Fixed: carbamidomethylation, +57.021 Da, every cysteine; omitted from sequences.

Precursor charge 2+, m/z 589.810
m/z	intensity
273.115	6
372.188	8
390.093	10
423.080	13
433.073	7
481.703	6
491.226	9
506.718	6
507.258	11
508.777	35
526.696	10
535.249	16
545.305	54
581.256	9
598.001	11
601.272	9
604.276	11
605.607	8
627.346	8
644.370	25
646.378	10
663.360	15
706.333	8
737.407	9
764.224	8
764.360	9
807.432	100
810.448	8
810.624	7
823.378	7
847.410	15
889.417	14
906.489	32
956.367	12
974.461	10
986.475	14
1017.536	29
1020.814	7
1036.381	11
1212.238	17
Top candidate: GSQVYVEGALR
Match confidence: very likely
Could also be: none close
Modifications: none
Matched intensity: 55%
Backbone bonds with an ion: 4 of 10
Measured neutral mass: 1177.605 Da
Annotated peaks: y5+ = 545.305, y6+ = 644.370, y7+ = 807.432, y8+ = 906.489, b3+ = 273.115, b4+ = 372.188, b5+ = 535.249, y6-NH3+ = 627.346, y9-NH3+ = 1017.536, y9-H2O++ = 508.777, b10-H2O+ = 986.475, a5+ = 507.258

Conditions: Proteolysis was carried out with trypsin. Data were collected on timsTOF Pro.